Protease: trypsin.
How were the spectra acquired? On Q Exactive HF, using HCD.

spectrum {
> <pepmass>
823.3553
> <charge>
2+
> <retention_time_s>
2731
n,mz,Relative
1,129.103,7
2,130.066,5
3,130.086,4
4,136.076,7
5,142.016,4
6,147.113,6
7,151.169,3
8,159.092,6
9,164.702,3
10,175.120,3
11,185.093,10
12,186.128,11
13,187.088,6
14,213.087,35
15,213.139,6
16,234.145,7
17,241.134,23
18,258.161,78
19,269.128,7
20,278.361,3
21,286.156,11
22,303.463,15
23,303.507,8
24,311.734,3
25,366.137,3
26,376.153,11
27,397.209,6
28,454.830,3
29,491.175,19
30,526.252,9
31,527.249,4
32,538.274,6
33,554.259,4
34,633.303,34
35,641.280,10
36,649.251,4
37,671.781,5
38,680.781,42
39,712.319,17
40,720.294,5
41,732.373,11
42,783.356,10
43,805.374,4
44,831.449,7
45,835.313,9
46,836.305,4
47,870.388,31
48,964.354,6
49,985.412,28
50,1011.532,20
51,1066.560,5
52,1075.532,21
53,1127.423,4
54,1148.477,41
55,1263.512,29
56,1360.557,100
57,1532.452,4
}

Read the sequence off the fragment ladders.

The precursor ion at m/z 823.3553 carries charge 2+, so its neutral mass is 1644.696 Da.

y ions in order from the C-terminus, measured from water plus a proton (19.018):
y1 147.113: +128.095 = K
y2 234.145: +87.032 = S
y3 397.209: +163.064 = Y
y4 526.252: +129.043 = E
y5 641.280: +115.028 = D
y6 712.319: +71.039 = A
y7 783.356: +71.037 = A
y8 870.388: +87.032 = S
y9 985.412: +115.024 = D
y10 1148.477: +163.065 = Y
y11 1263.512: +115.035 = D
y12 1360.557: +97.045 = P
Last y ion to MH+: 285.15 = perhaps E + R, or V + W (order unknown)

That gives <285.15>PDYDSAADEYSK; these steps do not settle the rest.

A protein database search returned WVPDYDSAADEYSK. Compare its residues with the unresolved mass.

WV accounts for the 285.15 gap (calc. 285.148).
The whole peptide comes to 1644.694 Da, against 1644.696 measured.

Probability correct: 0.99
Peak assignments: {"y1": 147.113, "y2": 234.145, "y3": 397.209, "y4": 526.252, "y5": 641.280, "y6": 712.319, "y7": 783.356, "y8": 870.388, "y9": 985.412, "y10": 1148.477, "y11": 1263.512, "y12": 1360.557, "y12²⁺": 680.781, "b2": 286.156, "y1-H2O": 129.103, "y1-NH3": 130.086, "y12-H2O²⁺": 671.781, "a2": 258.161, "internal PD-CO": 185.093, "internal PD": 213.087, "internal PDY": 376.153, "internal PDYD": 491.175, "internal PDYDSA": 649.251, "imm(Y)": 136.076, "imm(W)": 159.092}